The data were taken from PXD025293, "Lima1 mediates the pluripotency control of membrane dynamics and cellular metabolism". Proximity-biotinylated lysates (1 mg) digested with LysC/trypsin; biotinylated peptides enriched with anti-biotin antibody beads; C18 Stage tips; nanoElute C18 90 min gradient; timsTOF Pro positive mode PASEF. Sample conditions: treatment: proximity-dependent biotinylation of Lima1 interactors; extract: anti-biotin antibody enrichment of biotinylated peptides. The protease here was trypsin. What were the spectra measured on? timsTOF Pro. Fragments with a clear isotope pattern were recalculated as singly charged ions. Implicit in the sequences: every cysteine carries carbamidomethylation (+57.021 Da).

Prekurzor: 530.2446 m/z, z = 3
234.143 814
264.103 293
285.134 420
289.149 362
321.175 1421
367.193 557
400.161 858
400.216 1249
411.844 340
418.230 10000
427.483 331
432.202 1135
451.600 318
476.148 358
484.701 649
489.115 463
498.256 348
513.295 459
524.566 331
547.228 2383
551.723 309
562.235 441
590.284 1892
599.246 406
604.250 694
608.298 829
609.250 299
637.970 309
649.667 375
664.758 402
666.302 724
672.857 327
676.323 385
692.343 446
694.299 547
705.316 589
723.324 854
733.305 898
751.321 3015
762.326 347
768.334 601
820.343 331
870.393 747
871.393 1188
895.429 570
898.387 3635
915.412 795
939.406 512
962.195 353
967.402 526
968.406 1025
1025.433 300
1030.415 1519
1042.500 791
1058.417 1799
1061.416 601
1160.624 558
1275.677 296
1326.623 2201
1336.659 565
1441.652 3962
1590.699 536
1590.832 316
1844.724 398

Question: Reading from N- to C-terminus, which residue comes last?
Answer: K, that is, lysine.

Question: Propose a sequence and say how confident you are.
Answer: FDFHFGFCIPSSK
Match probability: 99%
Next best: none found

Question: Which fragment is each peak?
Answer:
y2	234.143
internal FH	285.134
y3	321.175
internal DFH	400.161
y4-H2O	400.216
y4	418.230
internal FHF	432.202
y5-H2O	513.295
prec-NH3³⁺	524.566
b4	547.228
y10²⁺	590.284
a5	666.302
b5	694.299
a6	723.324
b6-H2O	733.305
b6	751.321
a7	870.393
y8	895.429
b7	898.387
a8	1030.415
y9	1042.500
b8	1058.417
y11	1326.623
y12	1441.652